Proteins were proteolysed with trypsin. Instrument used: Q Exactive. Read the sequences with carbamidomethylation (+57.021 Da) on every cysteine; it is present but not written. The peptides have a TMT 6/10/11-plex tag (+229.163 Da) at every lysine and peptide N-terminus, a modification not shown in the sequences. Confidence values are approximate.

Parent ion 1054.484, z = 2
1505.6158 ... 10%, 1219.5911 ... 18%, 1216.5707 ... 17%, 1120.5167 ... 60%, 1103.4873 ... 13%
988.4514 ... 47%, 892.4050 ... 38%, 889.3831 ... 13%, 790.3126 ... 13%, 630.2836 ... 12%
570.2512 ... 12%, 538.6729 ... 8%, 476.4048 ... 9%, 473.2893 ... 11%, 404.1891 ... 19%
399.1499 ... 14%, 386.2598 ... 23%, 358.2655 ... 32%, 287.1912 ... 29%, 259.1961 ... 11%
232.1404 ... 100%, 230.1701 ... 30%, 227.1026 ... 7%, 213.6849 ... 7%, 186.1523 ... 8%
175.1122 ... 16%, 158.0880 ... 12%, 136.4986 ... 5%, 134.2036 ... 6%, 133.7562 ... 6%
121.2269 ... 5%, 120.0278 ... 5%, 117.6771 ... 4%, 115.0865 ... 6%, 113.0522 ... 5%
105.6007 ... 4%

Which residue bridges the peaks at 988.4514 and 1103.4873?
With a residue mass of 115.0269, aspartate (D) matches the gap of 115.0359.

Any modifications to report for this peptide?
Yes, the peptide carries deamidation on N7.

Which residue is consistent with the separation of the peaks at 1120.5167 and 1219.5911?
The residue matching the gap of 99.0744 is valine (V), residue mass 99.0684.

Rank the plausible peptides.
GVSGSCN(deam)IDVVCPEGDGR
Certainty: almost certain, 99%

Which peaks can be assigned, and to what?
ion	m/z
int PE	227.1026
whole tag	230.1701
y2	232.1404
a1	259.1961
b1	287.1912
a2	358.2655
b2	386.2598
int PEGD	399.1499
y4	404.1891
b3	473.2893
y6	630.2836
y7	790.3126
y8	889.3831
b7	892.4050
y9	988.4514
y10	1103.4873
b9	1120.5167
y11	1216.5707
b10	1219.5911

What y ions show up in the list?
y2, y4, y6, y7, y8, y9, y10 and y11.

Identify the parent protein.
Protease 1 (P15636, Achromobacter lyticus), residues 206 to 223.